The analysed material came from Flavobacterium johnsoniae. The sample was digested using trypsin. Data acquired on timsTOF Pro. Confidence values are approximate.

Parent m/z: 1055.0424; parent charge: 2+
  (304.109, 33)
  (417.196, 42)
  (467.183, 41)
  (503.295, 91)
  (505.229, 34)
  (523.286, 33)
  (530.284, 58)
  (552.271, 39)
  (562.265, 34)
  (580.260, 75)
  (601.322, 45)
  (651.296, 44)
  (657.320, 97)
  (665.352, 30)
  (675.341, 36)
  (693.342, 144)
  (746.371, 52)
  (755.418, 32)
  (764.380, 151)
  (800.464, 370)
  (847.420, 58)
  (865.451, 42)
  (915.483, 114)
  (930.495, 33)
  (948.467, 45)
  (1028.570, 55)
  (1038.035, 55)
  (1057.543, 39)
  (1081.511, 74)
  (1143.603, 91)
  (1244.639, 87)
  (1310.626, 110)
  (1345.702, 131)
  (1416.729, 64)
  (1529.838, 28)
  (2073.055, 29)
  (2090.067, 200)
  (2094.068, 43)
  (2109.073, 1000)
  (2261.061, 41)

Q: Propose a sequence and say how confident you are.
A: YSTDLLATTDLDPTVGALSR
Posterior probability: 99%

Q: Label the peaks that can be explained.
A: 503.295: y(5), 800.464: y(8), 915.483: y(9), 1028.570: y(10), 1143.603: y(11), 1244.639: y(12), 1345.702: y(13), 1416.729: y(14), 1529.838: y(15), 467.183: b(4), 580.260: b(5), 693.342: b(6), 764.380: b(7), 1081.511: b(10), 675.341: b(6)-H2O, 746.371: b(7)-H2O, 847.420: b(8)-H2O, 948.467: b(9)-H2O, 665.352: a(6), 2109.073: parent, 417.196: STDL internal

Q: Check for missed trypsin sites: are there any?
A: It has none.

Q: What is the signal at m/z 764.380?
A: It is b(7) at m/z 764.380: the first 7 residues (YSTDLLA), charge 1+.